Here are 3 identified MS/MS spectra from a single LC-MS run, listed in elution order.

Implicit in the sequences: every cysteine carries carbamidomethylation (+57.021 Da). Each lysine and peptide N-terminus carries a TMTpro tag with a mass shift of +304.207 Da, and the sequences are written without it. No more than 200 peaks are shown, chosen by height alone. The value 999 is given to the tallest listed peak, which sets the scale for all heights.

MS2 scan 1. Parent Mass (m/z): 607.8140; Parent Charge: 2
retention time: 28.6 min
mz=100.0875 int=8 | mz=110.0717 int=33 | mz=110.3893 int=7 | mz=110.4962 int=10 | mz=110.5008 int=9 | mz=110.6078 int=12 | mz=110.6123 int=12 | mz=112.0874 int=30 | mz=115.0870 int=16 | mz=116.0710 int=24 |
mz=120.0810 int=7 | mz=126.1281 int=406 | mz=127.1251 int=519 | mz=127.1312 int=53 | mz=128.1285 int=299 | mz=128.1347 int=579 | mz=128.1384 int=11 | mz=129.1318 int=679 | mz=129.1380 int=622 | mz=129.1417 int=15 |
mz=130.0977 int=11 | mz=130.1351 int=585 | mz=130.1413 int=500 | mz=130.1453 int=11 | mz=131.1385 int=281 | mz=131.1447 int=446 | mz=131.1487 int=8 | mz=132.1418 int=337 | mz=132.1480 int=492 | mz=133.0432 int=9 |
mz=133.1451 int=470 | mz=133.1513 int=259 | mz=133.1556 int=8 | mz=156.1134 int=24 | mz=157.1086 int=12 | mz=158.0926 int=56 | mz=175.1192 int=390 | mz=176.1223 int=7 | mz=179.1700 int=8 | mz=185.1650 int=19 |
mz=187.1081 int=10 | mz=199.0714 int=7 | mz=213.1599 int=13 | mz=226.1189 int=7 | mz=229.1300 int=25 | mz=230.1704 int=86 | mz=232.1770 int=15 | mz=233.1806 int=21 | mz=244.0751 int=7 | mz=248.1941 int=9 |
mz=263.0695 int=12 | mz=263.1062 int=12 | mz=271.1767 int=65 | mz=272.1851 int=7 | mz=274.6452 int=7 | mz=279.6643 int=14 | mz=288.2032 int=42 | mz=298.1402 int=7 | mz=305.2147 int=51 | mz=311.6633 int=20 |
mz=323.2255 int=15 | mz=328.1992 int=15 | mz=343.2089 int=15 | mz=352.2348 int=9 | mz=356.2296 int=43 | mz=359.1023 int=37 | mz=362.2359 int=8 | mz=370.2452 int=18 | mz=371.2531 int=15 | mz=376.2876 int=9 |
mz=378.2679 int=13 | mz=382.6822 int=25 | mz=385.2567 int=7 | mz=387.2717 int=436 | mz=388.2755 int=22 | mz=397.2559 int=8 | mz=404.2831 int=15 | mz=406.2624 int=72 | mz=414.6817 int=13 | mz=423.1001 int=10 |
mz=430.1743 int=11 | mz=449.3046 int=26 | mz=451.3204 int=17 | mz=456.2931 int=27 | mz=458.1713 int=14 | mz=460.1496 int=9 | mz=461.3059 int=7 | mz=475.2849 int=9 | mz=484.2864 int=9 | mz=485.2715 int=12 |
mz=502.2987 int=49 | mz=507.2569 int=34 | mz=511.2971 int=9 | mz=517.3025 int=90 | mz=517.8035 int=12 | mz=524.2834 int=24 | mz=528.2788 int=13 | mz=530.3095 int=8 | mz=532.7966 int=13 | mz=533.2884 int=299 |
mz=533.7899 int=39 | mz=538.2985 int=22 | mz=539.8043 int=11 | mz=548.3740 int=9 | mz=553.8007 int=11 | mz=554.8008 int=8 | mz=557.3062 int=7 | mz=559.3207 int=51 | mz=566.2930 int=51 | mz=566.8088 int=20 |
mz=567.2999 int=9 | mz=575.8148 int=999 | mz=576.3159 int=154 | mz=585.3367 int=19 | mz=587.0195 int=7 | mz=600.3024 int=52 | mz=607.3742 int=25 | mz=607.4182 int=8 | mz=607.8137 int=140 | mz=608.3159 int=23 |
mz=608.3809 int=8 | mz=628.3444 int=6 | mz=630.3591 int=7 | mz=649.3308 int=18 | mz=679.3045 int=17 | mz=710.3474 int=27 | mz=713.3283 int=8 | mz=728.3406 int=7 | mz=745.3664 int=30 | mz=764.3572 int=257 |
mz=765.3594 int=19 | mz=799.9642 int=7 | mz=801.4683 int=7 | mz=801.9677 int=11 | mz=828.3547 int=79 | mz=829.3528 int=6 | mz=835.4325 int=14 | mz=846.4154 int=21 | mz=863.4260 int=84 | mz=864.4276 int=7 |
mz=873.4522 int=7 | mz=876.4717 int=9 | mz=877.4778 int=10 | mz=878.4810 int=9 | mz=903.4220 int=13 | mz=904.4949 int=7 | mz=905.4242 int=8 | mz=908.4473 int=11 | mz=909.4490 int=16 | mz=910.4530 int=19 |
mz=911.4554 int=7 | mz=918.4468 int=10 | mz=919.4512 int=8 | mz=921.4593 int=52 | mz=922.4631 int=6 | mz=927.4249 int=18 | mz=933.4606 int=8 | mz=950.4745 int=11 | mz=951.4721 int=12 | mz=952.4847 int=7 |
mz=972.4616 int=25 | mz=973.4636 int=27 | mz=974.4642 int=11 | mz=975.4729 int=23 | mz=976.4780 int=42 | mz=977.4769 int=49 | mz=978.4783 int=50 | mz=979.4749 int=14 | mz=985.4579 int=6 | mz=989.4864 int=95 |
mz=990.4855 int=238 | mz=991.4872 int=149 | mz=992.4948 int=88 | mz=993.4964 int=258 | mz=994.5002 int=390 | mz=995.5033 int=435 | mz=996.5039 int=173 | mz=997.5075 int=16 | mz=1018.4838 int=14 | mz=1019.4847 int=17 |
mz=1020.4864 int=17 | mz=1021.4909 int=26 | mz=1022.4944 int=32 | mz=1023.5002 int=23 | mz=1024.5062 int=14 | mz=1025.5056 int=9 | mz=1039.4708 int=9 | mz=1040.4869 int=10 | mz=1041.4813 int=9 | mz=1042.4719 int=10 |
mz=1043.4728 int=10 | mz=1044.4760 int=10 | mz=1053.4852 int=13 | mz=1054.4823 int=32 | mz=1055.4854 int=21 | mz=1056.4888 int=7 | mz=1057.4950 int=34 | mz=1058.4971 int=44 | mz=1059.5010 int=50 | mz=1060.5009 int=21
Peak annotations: [(175.1192, "y1 +R"), (288.2032, "y2 +L"), (387.2717, "y3 +V"), (502.2987, "y4 +D"), (649.3308, "y5 +M(+15.99)"), (406.2624, "b1 +T"), (566.2930, "b2 +C"), (713.3283, "b3 +M(+15.99)"), (828.3547, "b4 +D"), (927.4249, "b5 +V"), (157.1086, "y1-H2O"), (158.0926, "y1-NH3"), (271.1767, "y2-NH3"), (370.2452, "y3-NH3"), (484.2864, "y4-H2O"), (485.2715, "y4-NH3"), (585.3367, "y5-CH4SO"), (745.3664, "y6-CH4SO"), (764.3572, "b4-CH4SO"), (863.4260, "b5-CH4SO"), (1022.4944, "b6-H2O"), (378.2679, "a1"), (538.2985, "a2"), (575.8148, "precursor-CH4SO 2+"), (607.8137, "precursor 2+"), (423.1001, "int(CM(+15.99)D)"), (112.0874, "R-NH3 immonium"), (133.0432, "C(cam) immonium"), (305.2147, "whole tag"), (126.1281, "reporter ion"), (127.1251, "reporter ion"), (127.1312, "reporter ion"), (128.1285, "reporter ion"), (128.1347, "reporter ion"), (128.1384, "reporter ion"), (129.1318, "reporter ion"), (129.1380, "reporter ion"), (129.1417, "reporter ion"), (130.1351, "reporter ion"), (130.1413, "reporter ion"), (130.1453, "reporter ion"), (131.1385, "reporter ion"), (131.1447, "reporter ion"), (131.1487, "reporter ion"), (132.1418, "reporter ion"), (132.1480, "reporter ion"), (133.1451, "reporter ion"), (133.1513, "reporter ion"), (133.1556, "reporter ion"), (176.1223, "y1 13C"), (388.2755, "y3 13C"), (567.2999, "b2 13C"), (576.3159, "precursor-CH4SO 2+ 13C"), (608.3159, "precursor 2+ 13C"), (765.3594, "b4-CH4SO 13C"), (829.3528, "b4 13C"), (864.4276, "b5-CH4SO 13C"), (1023.5002, "b6-H2O 13C"), (1024.5062, "b6-H2O 13C2"), (1025.5056, "b6-H2O 13C3")]
Proposed sequence: TCM(+15.99)DVLR (firm)
Monoisotopic mass: 1213.6120 Da | Cleavages seen: 6 of 6 | Precursor neutral mass: 1213.613 Da | Order not shown by the fragments: none

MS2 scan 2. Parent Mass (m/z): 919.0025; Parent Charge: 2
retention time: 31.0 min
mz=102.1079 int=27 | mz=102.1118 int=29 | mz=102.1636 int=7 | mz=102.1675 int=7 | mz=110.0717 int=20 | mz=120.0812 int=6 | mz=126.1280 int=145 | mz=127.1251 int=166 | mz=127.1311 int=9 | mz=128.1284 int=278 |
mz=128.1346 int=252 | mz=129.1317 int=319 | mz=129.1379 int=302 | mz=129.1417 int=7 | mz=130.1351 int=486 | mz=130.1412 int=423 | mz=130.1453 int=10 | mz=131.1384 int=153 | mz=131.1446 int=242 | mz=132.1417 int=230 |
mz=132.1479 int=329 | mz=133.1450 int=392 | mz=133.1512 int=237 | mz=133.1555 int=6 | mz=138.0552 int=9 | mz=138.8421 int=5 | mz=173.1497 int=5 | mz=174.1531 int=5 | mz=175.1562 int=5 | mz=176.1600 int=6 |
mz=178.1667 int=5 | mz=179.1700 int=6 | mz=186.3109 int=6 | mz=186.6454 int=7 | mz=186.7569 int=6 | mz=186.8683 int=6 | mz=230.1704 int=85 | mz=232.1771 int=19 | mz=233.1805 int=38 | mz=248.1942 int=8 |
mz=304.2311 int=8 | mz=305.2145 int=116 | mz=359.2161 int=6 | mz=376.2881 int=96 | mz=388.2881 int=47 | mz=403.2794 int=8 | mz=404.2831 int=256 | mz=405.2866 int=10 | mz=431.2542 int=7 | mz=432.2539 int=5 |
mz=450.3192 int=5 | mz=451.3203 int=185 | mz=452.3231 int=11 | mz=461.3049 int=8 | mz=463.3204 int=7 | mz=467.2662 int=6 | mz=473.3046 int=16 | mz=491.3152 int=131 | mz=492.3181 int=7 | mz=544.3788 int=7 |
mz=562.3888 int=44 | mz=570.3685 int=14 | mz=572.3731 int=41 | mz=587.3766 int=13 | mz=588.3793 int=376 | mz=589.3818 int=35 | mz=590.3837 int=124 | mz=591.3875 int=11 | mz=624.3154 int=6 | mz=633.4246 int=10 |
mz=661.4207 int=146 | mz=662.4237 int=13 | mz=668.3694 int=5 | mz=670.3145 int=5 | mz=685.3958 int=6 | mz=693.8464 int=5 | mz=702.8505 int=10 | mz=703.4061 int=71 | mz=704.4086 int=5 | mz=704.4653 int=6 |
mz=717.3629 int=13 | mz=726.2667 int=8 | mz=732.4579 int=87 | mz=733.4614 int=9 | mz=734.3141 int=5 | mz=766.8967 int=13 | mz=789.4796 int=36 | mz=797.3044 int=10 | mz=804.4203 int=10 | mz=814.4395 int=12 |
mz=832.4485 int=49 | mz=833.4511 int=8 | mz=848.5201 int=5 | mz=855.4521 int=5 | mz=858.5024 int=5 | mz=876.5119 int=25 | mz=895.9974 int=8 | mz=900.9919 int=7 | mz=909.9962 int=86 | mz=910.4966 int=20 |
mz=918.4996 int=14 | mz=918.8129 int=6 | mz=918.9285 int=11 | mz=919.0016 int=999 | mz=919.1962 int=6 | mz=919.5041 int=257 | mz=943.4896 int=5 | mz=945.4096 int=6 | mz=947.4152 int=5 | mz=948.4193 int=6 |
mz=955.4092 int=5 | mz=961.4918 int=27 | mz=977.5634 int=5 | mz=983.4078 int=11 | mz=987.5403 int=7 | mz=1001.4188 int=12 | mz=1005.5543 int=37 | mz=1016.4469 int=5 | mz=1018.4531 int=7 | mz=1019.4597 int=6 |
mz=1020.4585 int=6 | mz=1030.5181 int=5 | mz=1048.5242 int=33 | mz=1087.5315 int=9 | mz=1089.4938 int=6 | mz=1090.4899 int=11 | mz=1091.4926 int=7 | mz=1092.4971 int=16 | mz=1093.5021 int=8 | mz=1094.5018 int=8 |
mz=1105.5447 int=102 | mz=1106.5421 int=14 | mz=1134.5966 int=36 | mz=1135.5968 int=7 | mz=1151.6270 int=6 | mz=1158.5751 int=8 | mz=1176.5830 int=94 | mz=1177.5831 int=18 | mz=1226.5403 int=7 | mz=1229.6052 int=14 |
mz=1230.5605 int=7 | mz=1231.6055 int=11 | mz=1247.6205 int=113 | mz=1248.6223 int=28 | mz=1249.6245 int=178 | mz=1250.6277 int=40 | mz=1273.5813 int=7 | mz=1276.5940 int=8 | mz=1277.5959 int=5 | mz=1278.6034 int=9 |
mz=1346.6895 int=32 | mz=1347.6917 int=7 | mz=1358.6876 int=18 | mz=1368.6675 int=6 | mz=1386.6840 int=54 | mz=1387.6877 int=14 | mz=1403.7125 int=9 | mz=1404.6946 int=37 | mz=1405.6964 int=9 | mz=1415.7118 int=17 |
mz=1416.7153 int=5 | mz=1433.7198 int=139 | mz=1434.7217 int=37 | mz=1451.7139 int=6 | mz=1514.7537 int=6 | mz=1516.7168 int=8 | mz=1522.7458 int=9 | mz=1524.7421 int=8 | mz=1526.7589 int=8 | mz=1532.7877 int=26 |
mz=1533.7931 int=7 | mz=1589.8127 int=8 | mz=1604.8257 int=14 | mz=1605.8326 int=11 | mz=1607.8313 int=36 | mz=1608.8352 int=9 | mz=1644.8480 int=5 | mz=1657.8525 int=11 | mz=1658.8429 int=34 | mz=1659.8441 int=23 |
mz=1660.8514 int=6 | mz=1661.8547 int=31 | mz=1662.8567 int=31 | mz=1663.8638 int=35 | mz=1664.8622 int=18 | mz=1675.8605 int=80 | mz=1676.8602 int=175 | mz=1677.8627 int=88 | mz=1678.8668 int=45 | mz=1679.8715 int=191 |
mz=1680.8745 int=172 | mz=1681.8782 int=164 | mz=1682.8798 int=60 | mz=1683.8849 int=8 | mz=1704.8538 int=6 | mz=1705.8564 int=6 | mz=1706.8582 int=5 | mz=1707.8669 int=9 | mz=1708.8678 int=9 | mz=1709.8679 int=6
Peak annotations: [(451.3203, "y1 +K"), (588.3793, "y2 +H"), (703.4061, "y3 +D"), (832.4485, "y4 +E"), (961.4918, "y5 +E"), (1048.5242, "y6 +S"), (1105.5447, "y7 +G"), (1176.5830, "y8 +A"), (1247.6205, "y9 +A"), (624.3154, "y9 2+"), (1346.6895, "y10 +V"), (1433.7198, "y11 +S"), (717.3629, "y11 2+"), (404.2831, "b1 +V"), (491.3152, "b2 +S"), (590.3837, "b3 +V"), (661.4207, "b4 +A"), (732.4579, "b5 +A"), (789.4796, "b6 +G"), (876.5119, "b7 +S"), (1005.5543, "b8 +E"), (1134.5966, "b9 +E"), (1249.6245, "b10 +D"), (1386.6840, "b11 +H"), (693.8464, "b11 2+"), (570.3685, "y2-H2O"), (685.3958, "y3-H2O"), (814.4395, "y4-H2O"), (943.4896, "y5-H2O"), (1030.5181, "y6-H2O"), (1087.5315, "y7-H2O"), (1158.5751, "y8-H2O"), (1229.6052, "y9-H2O"), (1415.7118, "y11-H2O"), (473.3046, "b2-H2O"), (572.3731, "b3-H2O"), (858.5024, "b7-H2O"), (987.5403, "b8-H2O"), (1231.6055, "b10-H2O"), (1368.6675, "b11-H2O"), (376.2881, "a1"), (463.3204, "a2"), (562.3888, "a3"), (633.4246, "a4"), (704.4653, "a5"), (848.5201, "a7"), (977.5634, "a8"), (1358.6876, "a11"), (909.9962, "precursor-H2O 2+"), (919.0016, "precursor 2+"), (110.0717, "H immonium"), (305.2145, "whole tag"), (126.1280, "reporter ion"), (127.1251, "reporter ion"), (127.1311, "reporter ion"), (128.1284, "reporter ion"), (128.1346, "reporter ion"), (129.1317, "reporter ion"), (129.1379, "reporter ion"), (129.1417, "reporter ion"), (130.1351, "reporter ion"), (130.1412, "reporter ion"), (130.1453, "reporter ion"), (131.1384, "reporter ion"), (131.1446, "reporter ion"), (132.1417, "reporter ion"), (132.1479, "reporter ion"), (133.1450, "reporter ion"), (133.1512, "reporter ion"), (133.1555, "reporter ion"), (405.2866, "b1 13C"), (452.3231, "y1 13C"), (492.3181, "b2 13C"), (589.3818, "y2 13C"), (591.3875, "b3 13C"), (662.4237, "b4 13C"), (704.4086, "y3 13C"), (733.4614, "b5 13C"), (833.4511, "y4 13C"), (910.4966, "precursor-H2O 2+ 13C"), (919.5041, "precursor 2+ 13C"), (1106.5421, "y7 13C"), (1135.5968, "b9 13C"), (1177.5831, "y8 13C"), (1248.6223, "y9 13C"), (1250.6277, "b10 13C"), (1347.6917, "y10 13C"), (1387.6877, "b11 13C"), (1416.7153, "y11-H2O 13C"), (1434.7217, "y11 13C")]
Proposed sequence: VSVAAGSEEDHK (firm)
Monoisotopic mass: 1835.9874 Da | Cleavages seen: 11 of 11 | Precursor neutral mass: 1835.990 Da | Order not shown by the fragments: none

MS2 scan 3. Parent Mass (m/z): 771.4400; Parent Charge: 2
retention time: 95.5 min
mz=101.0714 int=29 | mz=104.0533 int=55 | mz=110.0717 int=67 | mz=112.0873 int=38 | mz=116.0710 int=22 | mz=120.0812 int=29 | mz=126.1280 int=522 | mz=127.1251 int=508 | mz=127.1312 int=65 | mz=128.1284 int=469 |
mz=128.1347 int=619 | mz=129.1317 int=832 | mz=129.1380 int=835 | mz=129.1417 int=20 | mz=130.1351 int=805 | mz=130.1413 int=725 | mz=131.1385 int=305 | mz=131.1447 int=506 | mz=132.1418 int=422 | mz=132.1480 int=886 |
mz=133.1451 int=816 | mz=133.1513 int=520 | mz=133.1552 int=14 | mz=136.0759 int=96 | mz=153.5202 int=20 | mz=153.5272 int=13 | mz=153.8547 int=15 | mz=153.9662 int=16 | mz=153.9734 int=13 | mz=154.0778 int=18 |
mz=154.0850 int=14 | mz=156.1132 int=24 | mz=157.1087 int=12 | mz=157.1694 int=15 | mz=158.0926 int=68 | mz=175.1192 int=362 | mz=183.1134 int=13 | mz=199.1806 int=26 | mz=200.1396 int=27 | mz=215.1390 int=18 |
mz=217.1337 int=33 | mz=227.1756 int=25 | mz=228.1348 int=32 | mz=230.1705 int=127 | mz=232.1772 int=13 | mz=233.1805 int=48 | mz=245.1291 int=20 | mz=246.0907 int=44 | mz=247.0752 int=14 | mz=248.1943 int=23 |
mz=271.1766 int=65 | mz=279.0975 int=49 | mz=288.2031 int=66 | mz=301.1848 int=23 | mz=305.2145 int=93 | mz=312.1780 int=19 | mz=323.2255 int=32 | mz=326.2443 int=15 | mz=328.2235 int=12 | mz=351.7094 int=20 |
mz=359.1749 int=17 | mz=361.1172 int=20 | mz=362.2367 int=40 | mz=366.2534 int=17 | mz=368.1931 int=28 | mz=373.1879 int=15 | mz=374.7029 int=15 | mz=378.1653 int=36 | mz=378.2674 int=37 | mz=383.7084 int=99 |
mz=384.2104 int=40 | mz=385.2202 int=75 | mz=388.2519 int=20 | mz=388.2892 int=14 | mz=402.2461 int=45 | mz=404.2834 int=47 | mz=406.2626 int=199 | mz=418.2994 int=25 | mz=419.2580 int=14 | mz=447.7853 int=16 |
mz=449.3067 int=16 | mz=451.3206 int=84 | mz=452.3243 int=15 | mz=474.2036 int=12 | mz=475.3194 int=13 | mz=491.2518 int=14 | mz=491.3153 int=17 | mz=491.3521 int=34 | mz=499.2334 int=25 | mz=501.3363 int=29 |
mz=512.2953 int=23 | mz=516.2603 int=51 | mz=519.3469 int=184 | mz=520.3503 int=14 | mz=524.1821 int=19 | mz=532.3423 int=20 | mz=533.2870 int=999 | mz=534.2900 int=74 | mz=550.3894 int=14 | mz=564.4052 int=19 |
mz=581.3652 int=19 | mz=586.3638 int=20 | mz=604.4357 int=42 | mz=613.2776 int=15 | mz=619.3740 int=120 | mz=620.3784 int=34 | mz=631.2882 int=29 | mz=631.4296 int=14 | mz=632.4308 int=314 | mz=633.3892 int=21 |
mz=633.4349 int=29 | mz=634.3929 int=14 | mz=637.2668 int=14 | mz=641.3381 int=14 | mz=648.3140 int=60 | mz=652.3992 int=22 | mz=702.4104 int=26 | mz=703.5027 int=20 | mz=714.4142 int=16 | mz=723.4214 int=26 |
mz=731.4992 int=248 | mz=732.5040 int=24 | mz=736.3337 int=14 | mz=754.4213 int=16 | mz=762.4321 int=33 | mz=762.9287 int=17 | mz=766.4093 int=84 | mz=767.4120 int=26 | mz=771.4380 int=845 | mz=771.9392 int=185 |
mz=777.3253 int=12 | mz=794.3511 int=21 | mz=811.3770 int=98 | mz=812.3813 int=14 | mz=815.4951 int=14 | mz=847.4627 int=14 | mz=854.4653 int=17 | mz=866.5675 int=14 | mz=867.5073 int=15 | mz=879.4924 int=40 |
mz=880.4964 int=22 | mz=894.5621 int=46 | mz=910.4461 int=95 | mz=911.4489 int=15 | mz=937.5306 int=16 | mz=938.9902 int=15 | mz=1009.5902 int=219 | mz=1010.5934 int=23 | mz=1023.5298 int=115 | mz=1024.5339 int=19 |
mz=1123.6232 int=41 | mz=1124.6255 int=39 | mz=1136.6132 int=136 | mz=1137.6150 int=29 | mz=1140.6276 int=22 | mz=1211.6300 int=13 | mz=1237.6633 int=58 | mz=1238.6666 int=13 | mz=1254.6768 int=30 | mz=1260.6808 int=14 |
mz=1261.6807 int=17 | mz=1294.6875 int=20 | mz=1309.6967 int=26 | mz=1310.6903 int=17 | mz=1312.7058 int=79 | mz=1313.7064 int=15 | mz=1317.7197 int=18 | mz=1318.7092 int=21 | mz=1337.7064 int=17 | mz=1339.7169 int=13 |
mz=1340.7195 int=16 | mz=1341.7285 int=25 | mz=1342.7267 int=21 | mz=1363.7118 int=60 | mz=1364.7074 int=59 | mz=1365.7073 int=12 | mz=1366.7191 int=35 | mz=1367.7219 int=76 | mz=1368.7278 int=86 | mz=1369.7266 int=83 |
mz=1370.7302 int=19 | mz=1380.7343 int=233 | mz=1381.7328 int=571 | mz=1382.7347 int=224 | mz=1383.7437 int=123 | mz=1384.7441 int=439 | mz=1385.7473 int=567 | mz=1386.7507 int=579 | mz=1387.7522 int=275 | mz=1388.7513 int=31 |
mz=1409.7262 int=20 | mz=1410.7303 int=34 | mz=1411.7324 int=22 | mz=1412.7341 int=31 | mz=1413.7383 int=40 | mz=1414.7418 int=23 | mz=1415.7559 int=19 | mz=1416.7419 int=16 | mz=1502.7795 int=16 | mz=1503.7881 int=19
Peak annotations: [(175.1192, "y1 +R"), (288.2031, "y2 +L"), (402.2461, "y3 +N"), (533.2870, "y4 +M"), (648.3140, "y5 +D"), (811.3770, "y6 +Y"), (910.4461, "y7 +V"), (1023.5298, "y8 +L"), (1136.6132, "y9 +L"), (406.2626, "b1 +T"), (519.3469, "b2 +L"), (632.4308, "b3 +L"), (731.4992, "b4 +V"), (894.5621, "b5 +Y"), (1009.5902, "b6 +D"), (1140.6276, "b7 +M"), (1254.6768, "b8 +N"), (157.1087, "y1-H2O"), (158.0926, "y1-NH3"), (271.1766, "y2-NH3"), (385.2202, "y3-NH3"), (516.2603, "y4-NH3"), (631.2882, "y5-NH3"), (794.3511, "y6-NH3"), (501.3363, "b2-H2O"), (378.2674, "a1"), (491.3521, "a2"), (604.4357, "a3"), (703.5027, "a4"), (866.5675, "a5"), (762.4321, "precursor-H2O 2+"), (771.4380, "precursor 2+"), (199.1806, "int(LL-CO)"), (200.1396, "int(NL-CO)"), (227.1756, "int(LL)"), (228.1348, "int(NL)"), (246.0907, "int(MN)"), (247.0752, "int(DM)"), (279.0975, "int(YD)"), (326.2443, "int(LLV)"), (359.1749, "int(MNL)"), (361.1172, "int(DMN)"), (378.1653, "int(VYD)"), (474.2036, "int(DMNL)"), (491.2518, "int(LVYD)"), (524.1821, "int(YDMN)"), (104.0533, "M immonium"), (112.0873, "R-NH3 immonium"), (136.0759, "Y immonium"), (305.2145, "whole tag"), (126.1280, "reporter ion"), (127.1251, "reporter ion"), (127.1312, "reporter ion"), (128.1284, "reporter ion"), (128.1347, "reporter ion"), (129.1317, "reporter ion"), (129.1380, "reporter ion"), (129.1417, "reporter ion"), (130.1351, "reporter ion"), (130.1413, "reporter ion"), (131.1385, "reporter ion"), (131.1447, "reporter ion"), (132.1418, "reporter ion"), (132.1480, "reporter ion"), (133.1451, "reporter ion"), (133.1513, "reporter ion"), (133.1552, "reporter ion"), (520.3503, "b2 13C"), (534.2900, "y4 13C"), (633.4349, "b3 13C"), (732.5040, "b4 13C"), (762.9287, "precursor-H2O 2+ 13C"), (771.9392, "precursor 2+ 13C"), (812.3813, "y6 13C"), (911.4489, "y7 13C"), (1010.5934, "b6 13C"), (1024.5339, "y8 13C"), (1137.6150, "y9 13C")]
Proposed sequence: TLLVYDMNLR (firm)
Monoisotopic mass: 1540.8608 Da | Cleavages seen: 9 of 9 | Precursor neutral mass: 1540.865 Da | Order not shown by the fragments: none
Likely co-fragmented peptide: VSQM(+15.99)LILTPFQGQGHGAQLLETVHR, charge 4, m/z 770.92; its peaks: y2 312.1780, b2 491.3153, y4 512.2953, b3 619.3740, y5 641.3381, y6 754.4213, b4 766.4093, y7 867.5073, b5 879.4924, y10 1123.6232, y11 1260.6808, y14 1502.7795

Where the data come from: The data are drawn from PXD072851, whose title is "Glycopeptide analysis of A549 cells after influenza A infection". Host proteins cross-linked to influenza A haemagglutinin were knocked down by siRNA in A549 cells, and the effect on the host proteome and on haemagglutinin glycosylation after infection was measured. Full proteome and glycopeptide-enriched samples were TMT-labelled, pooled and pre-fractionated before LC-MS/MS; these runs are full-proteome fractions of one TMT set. Sample details: organism: Homo sapiens; influenza A virus; strain: A549; material: cells; fraction: F14. The proteins had been digested by trypsin. Spectra were acquired by HCD fragmentation.